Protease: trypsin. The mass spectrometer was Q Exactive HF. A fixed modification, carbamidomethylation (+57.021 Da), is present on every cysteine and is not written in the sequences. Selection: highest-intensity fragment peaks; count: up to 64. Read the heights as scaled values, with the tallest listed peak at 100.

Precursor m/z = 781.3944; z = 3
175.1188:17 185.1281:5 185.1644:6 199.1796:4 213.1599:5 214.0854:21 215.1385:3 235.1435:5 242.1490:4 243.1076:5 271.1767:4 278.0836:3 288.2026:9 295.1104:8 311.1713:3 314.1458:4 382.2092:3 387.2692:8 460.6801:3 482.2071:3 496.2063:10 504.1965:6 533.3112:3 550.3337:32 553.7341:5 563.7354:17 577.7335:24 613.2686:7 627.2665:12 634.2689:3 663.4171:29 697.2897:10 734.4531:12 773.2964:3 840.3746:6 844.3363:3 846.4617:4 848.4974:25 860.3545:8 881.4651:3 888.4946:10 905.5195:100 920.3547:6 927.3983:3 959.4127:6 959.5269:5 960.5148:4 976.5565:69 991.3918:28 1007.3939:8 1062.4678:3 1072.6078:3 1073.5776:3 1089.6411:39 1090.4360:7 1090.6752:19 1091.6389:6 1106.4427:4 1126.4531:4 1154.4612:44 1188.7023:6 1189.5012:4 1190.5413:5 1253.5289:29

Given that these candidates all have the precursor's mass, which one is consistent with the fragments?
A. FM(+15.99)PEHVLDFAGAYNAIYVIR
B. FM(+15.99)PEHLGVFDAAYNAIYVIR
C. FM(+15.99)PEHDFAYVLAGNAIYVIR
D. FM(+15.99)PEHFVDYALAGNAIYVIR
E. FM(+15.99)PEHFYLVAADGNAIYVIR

FM(+15.99)PEHDFAYVLAGNAIYVIR, option C.

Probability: 99%
Peak labels: 175.1188 y1, 288.2026 y2, 387.2692 y3, 550.3337 y4, 663.4171 y5, 734.4531 y6, 848.4974 y7, 905.5195 y8, 976.5565 y9, 1089.6411 y10, 1188.7023 y11, 295.1104 b2, 773.2964 b6, 920.3547 b7, 460.6801 b7++, 991.3918 b8, 496.2063 b8++, 1154.4612 b9, 577.7335 b9++, 1253.5289 b10, 627.2665 b10++, 840.3746 b15++, 271.1767 y2-NH3, 533.3112 y4-NH3, 888.4946 y8-NH3, 959.5269 y9-NH3, 1072.6078 y10-NH3, 927.3983 b8-CH4SO, 185.1281 int(LA), 185.1644 int(VL-CO), 213.1599 int(VL), 242.1490 int(LAG), 243.1076 int(AGN), 314.1458 int(AGNA), 697.2897 int(PEHDFA)